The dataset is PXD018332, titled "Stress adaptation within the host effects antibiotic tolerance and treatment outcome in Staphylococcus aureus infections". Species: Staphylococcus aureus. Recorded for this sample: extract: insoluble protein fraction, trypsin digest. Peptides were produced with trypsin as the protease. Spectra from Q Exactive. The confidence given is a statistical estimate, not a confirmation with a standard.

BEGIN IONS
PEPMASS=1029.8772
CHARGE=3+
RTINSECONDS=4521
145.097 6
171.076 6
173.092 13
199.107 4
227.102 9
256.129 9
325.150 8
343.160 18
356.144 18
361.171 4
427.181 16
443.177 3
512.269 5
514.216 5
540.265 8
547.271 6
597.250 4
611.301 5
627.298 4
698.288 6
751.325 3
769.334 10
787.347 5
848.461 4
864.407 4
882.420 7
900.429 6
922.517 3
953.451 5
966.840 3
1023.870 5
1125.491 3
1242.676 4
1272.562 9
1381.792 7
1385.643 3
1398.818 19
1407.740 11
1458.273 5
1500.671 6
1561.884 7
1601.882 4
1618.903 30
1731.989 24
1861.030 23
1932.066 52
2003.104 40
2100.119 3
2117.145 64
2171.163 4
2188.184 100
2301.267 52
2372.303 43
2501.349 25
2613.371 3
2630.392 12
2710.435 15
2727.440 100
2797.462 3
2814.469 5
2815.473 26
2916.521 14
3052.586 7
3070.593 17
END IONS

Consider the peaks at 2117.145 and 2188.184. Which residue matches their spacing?
That is a gap of 71.039, so it matches alanine (A) (residue mass 71.037).

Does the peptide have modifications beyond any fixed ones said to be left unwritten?
No, there is none to report.

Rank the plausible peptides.
TATSPEEALANAAEIGYPVVVRPSYVLGGR, near certain, 99%

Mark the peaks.
145.097 is a2, 173.092 is b2, 199.107 is internal-PE-CO, 227.102 is internal-PE, 256.129 is b3-H2O, 343.160 is b4-H2O, 356.144 is internal-PEE, 361.171 is b4, 427.181 is internal-PEEA, 443.177 is internal-SPEE, 540.265 is internal-PEEAL, 611.301 is internal-PEEALA, 769.334 is b8-H2O, 787.347 is b8, 848.461 is y8, 882.420 is b9-H2O, 900.429 is b9, 953.451 is b10-H2O, 1023.870 is prec-H2O+++, 1381.792 is y13-NH3, 1398.818 is y13, 1407.740 is y27++, 1458.273 is y28++, 1561.884 is y14, 1601.882 is y15-NH3, 1618.903 is y15, 1731.989 is y16, 1861.030 is y17, 1932.066 is y18, 2003.104 is y19, 2100.119 is y20-NH3, 2117.145 is y20, 2171.163 is y21-NH3, 2188.184 is y21, 2301.267 is y22, 2372.303 is y23, 2501.349 is y24, 2613.371 is y25-NH3, 2630.392 is y25, 2710.435 is y26-NH3, 2727.440 is y26, 2797.462 is y27-NH3, 2814.469 is y27

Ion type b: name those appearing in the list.
b2, b4, b8 and b9.

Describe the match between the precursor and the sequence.
Theoretical m/z = 1029.8752, thus error = +2.0 ppm.